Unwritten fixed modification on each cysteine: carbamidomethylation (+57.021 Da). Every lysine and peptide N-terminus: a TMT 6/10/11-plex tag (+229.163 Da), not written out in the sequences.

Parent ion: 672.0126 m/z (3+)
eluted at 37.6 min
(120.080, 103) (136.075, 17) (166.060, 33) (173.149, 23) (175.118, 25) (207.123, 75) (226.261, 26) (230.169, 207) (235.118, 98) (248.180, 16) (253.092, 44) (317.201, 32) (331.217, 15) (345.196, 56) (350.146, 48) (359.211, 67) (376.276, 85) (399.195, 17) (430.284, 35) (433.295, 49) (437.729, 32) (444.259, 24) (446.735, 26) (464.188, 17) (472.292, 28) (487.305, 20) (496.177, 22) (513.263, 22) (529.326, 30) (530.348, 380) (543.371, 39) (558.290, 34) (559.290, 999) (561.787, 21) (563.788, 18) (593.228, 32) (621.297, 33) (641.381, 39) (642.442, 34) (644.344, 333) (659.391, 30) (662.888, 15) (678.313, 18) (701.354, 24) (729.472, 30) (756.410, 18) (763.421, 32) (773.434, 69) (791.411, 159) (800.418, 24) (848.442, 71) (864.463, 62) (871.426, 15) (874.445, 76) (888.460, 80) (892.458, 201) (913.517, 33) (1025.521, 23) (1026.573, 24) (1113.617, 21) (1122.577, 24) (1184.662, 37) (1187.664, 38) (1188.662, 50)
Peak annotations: 530.348 y3, 644.344 b4, 230.169 cleaved tag, 892.458 b6, 791.411 b5, 120.080 immonium F, 235.118 int(PH), 376.276 y1, 888.460 y6, 874.445 b6-H2O, 207.123 int(PH-CO), 773.434 y5, 359.211 b1, 864.463 a6, 433.295 y2, 350.146 int(PHD), 253.092 int(HD), 641.381 y4-H2O, 621.297 b9^2, 593.228 int(PHDNE), 763.421 a5, 659.391 y4, 472.292 b2, 1122.577 y8, 1025.521 y7, 496.177 int(HDNE), 513.263 y7^2, 561.787 y8^2, 563.788 b8^2, 756.410 y5-NH3, 464.188 int(PHDN), 331.217 a1, 871.426 y6-NH3
Leading candidate: ELGDFTPHDNEPGK
Confidence in the match: near certain
Precursor error: -2.5 ppm
Matched intensity: 57%
Bonds covered: 12 of 13
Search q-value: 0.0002

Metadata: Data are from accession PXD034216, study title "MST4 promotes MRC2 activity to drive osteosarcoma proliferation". Sampled organism(s): Homo sapiens. The sample: strain: SaOS-2; material: osteosarcoma cells; tmt mix: MST4 overexpression and empty vector control, three replicates each. For digestion, trypsin was used. Measured on Orbitrap Fusion (HCD).